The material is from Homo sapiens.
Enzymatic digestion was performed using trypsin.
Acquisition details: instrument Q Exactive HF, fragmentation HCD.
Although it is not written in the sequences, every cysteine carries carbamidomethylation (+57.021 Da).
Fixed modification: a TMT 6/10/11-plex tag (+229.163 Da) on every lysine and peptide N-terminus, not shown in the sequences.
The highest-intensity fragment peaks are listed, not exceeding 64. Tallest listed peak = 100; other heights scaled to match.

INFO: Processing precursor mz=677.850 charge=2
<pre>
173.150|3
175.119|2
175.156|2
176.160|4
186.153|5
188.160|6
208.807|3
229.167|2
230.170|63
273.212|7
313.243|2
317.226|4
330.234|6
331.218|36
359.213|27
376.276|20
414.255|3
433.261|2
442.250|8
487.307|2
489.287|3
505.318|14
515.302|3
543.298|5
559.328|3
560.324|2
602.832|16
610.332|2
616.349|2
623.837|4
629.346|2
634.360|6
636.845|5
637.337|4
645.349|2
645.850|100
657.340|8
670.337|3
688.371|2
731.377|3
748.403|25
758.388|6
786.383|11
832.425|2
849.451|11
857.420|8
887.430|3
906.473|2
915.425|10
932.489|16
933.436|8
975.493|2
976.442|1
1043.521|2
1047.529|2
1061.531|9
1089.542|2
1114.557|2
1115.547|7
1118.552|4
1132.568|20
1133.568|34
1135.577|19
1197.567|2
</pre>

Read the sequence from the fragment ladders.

Given a precursor m/z of 677.850 and a charge of 2+, the neutral mass equals 1353.685 Da.

The y-ion series, read from the C-terminus, with a start of 19.018 (water plus a proton):
y1 376.276: +357.258 = K(+229.16)
y2 505.318: +129.042 = E
y3 634.360: +129.042 = E
y4 748.403: +114.043 = N
y5 849.451: +101.048 = T
Final y -> MH+: 505.24 = a gap that fits E + M(+15.99), after taking off the terminal +229.16 (order open)

Combined: <505.24>TNEEK. These steps give only the mass of each gap.

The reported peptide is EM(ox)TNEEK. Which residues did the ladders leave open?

(tmt)-EM(ox) weighs 505.241, for the gap of 505.24.
Calculated mass 1353.685 Da; observed 1353.685 Da.

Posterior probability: 0.99
Peak labels: 230.170: intact tag | 331.218: a1 | 359.213: b1 | 376.276: y1 | 442.250: b2-CH4SO | 487.307: y2-H2O | 505.318: y2 | 543.298: b3-CH4SO | 616.349: y3-H2O | 634.360: y3 | 645.850: precursor-CH4SO²⁺ | 657.340: b4-CH4SO | 731.377: y4-NH3 | 748.403: y4 | 786.383: b5-CH4SO | 832.425: y5-NH3 | 849.451: y5 | 915.425: b6-CH4SO | 932.489: y6-CH4SO